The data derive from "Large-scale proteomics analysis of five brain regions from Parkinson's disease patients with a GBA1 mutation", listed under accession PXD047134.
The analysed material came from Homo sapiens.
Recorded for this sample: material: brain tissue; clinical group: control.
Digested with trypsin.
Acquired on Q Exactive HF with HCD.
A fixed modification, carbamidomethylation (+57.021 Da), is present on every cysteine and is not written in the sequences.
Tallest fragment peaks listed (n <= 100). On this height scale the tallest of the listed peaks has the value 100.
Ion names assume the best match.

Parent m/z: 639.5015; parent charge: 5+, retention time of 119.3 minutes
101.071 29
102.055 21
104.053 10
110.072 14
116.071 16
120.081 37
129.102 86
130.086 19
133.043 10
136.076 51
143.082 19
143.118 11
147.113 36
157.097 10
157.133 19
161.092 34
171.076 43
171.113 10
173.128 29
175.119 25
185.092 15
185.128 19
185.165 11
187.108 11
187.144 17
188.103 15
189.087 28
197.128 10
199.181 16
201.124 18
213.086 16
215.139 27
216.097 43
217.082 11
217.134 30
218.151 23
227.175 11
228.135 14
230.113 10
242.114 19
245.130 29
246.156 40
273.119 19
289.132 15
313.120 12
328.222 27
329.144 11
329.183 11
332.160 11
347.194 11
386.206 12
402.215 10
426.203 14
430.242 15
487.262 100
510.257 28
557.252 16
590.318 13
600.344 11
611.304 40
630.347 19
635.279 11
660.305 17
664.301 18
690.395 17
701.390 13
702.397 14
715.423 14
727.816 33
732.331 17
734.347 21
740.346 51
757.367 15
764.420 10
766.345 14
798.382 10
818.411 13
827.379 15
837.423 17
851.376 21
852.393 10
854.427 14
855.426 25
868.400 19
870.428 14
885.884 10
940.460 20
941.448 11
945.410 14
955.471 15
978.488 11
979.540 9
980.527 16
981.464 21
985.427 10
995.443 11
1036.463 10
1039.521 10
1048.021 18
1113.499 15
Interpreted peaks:
mz,ion
101.071,immonium Q
102.055,immonium E
104.053,immonium M
120.081,immonium F
129.102,y1-H2O
130.086,y1-NH3
133.043,a1
136.076,immonium Y
147.113,y1
201.124,y2-NH3
218.151,y2
289.132,b2
329.183,y3-H2O
332.160,int. PFS
347.194,y3
402.215,b3
510.257,y4
611.304,y5
660.305,b5
727.816,b12^2
740.346,y6
851.376,y7-NH3
868.400,y7
870.428,y15^2
995.443,b8
Leading candidate: CKLEEMGFKDTDPDSKPFSLQETYEAK
Match confidence: 90%
Formula: C139H213N33O49S2; Precursor mass error: +2.5 ppm; Explained intensity: 32%; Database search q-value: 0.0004; Precursor neutral mass: 3192.471 Da